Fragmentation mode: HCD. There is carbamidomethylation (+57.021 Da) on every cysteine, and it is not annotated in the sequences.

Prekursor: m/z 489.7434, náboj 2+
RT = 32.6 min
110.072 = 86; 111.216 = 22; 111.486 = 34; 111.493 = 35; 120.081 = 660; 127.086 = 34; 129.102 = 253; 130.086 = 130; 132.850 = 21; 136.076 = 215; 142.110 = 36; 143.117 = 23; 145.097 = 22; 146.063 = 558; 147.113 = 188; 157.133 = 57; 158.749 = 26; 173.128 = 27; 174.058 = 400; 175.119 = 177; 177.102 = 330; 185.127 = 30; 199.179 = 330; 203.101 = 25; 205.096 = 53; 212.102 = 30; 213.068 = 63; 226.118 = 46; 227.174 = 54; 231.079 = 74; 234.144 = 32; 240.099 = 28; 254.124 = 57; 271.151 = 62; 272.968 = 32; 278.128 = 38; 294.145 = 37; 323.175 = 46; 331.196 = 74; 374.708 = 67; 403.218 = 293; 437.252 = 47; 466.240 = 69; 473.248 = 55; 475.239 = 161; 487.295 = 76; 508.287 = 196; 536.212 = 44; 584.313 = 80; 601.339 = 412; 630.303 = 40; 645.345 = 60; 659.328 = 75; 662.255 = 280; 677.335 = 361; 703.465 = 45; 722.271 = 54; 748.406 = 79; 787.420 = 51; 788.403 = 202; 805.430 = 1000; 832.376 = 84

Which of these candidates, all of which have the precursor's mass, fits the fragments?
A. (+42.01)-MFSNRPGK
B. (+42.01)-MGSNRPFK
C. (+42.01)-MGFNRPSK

Option C: (+42.01)-MGFNRPSK. Ion matches (b and y): 5 for A, 9 for B and 12 for C.

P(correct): 0.99
Assignments: imm(F) (120.081), y1-H2O+ (129.102), y1-NH3+ (130.086), a1+ (146.063), y1+ (147.113), b1+ (174.058), int(GF-CO) (177.102), int(GF) (205.096), b2-H2O+ (213.068), b2+ (231.079), y2+ (234.144), int(NR) (271.151), y3+ (331.196), y6++ (374.708), y7++ (403.218), int(GFNR) (475.239), y4+ (487.295), y5-NH3+ (584.313), y5+ (601.339), y6+ (748.406), y7-H2O+ (787.420), y7-NH3+ (788.403), y7+ (805.430), b7+ (832.376)